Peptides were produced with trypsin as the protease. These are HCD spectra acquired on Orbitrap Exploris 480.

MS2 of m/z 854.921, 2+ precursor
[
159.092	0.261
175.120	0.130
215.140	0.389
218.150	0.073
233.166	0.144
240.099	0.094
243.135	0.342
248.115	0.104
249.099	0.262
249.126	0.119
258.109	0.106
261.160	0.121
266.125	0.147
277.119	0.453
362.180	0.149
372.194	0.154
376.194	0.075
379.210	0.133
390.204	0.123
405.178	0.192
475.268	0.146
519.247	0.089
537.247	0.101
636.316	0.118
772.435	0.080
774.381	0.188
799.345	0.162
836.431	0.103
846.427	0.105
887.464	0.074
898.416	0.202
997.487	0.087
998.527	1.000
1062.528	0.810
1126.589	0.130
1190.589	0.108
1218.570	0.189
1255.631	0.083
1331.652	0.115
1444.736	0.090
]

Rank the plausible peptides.
1) EIFEQPESIVNTM(+15.99)R, probability 90%

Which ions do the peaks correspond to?
y(9)-64 at 998.527 | y(9) at 1062.528 | a(2) at 215.140 | b(2) at 243.135 | int(FEQ) at 405.178 | b(3)-18 at 372.194 | y(10)-64 at 1126.589 | y(1) at 175.120 | b(3) at 390.204 | y(5) at 636.316 | y(10) at 1190.589 | y(7) at 836.431 | y(4) at 537.247 | b(4) at 519.247 | y(11)-64 at 1255.631 | y(7)-64 at 772.435
Likely co-fragmented peptide: FLTYKPVDQTANWVVGNHDNSR, charge 3, m/z 854.42; its peaks: b(2) at 261.160 | y(3) at 376.194 | y(7) at 799.345 | y(8) at 898.416 | y(9) at 997.487